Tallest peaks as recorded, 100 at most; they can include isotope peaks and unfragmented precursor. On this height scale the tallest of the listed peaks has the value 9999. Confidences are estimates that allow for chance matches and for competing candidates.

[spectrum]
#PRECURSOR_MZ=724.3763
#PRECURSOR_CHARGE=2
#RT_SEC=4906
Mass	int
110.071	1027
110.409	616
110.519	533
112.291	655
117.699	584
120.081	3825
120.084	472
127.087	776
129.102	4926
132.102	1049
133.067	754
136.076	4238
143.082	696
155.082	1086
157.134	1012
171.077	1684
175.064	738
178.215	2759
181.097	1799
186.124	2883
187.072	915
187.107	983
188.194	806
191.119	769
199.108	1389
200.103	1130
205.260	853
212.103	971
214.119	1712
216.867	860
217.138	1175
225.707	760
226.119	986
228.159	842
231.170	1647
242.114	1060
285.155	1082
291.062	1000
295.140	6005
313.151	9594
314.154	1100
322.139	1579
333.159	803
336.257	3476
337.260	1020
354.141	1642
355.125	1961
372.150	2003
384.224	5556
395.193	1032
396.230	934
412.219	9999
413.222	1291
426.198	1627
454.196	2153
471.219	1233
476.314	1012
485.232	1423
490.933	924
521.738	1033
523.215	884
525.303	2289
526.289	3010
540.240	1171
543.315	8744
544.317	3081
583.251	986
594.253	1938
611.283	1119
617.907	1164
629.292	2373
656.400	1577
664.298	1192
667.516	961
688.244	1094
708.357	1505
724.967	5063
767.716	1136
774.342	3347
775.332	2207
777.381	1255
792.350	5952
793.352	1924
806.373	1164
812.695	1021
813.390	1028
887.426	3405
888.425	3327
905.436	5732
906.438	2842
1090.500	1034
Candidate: QAGDVSAYIPTNVI
Confidence: secure, 99%
Chemical formula: C64H102N16O22; Monoisotopic mass: 1446.7355 Da; Mass error: +1.8 ppm; Explained intensity: 54%; From protein: ATP synthase F(1) complex subunit alpha, mitochondrial (ATP5F1A, P25705); Neutral mass: 1446.738 Da
Annotated peaks: y1 = 132.10, Y immonium = 136.08, b2 = 200.10, y2 = 231.17, internal PTN-H2O = 295.14, internal PTN = 313.15, internal PTN+i = 314.15, internal SAY = 322.14, b4-H2O = 354.14, b4-NH3 = 355.13, b4 = 372.15, internal PTNV = 412.22, internal PTNV+i = 413.22, b5-NH3 = 454.20, b5 = 471.22, y5-H2O = 525.30, y5-NH3 = 526.29, b6-H2O = 540.24, y5 = 543.32, y5+i = 544.32, b7-H2O = 611.28, b7 = 629.29, y6 = 656.40, b8-H2O = 774.34, b8-NH3 = 775.33, b8 = 792.35, b8+i = 793.35, b9-H2O = 887.43, b9-H2O+i = 888.43, b9 = 905.44, b9+i = 906.44

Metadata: The sample was prepared from Homo sapiens. The study maps HLA class I peptides presented by primary hepatocytes isolated from liver tissue of patients with HBV infection and/or hepatocellular carcinoma, to find HBV-derived and tumour-associated antigen peptides for immunotherapy. Hepatocytes from tumour-free and tumour tissues were isolated without perfusion, HLA-I complexes were immunoprecipitated, and the eluted peptides were identified by LC-MS/MS. The sample: extract: HLA-I bound peptides (immunoprecipitation). The workflow contained no protease digestion step. Instrument: Orbitrap Fusion Lumos; fragmentation: HCD.